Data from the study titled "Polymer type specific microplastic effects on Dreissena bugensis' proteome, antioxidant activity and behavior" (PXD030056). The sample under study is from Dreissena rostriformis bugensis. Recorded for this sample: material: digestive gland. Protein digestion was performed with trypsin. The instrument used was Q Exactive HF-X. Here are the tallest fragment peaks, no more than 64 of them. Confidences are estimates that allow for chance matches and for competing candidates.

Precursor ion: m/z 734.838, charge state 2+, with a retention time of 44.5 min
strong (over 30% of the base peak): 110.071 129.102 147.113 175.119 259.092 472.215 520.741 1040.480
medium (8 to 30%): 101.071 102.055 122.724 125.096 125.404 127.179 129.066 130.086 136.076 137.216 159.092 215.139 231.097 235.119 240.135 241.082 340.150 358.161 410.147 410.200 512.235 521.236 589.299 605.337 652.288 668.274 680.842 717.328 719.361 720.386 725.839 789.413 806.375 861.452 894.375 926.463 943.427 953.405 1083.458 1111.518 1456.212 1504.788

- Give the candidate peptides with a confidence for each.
  EEVAPHSEQWEK (very strong)

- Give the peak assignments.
  147.113 is y1 +K | 806.375 is y6 | 943.427 is y7 +H | 472.215 is y7 2+ | 1040.480 is y8 +P | 520.741 is y8 2+ | 1111.518 is y9 +A | 259.092 is b2 +EE | 358.161 is b3 +V | 129.102 is y1-H2O | 130.086 is y1-NH3 | 512.235 is y8-NH3 2+ | 241.082 is b2-H2O | 340.150 is b3-H2O | 102.055 is a1 | 231.097 is a2 | 725.839 is parent-H2O 2+ | 235.119 is internal PH | 101.071 is Imm-Q | 110.071 is Imm-H | 159.092 is Imm-W

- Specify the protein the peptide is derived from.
  Long-chain specific acyl-CoA dehydrogenase, mitochondrial (DPMN_077922, A0A9D3YPJ5, Dreissena polymorpha), residues 66 to 77.

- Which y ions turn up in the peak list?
  y1, y6, y7, y8 and y9.

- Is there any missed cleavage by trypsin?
  No missed sites.

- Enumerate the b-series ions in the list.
  b2 and b3.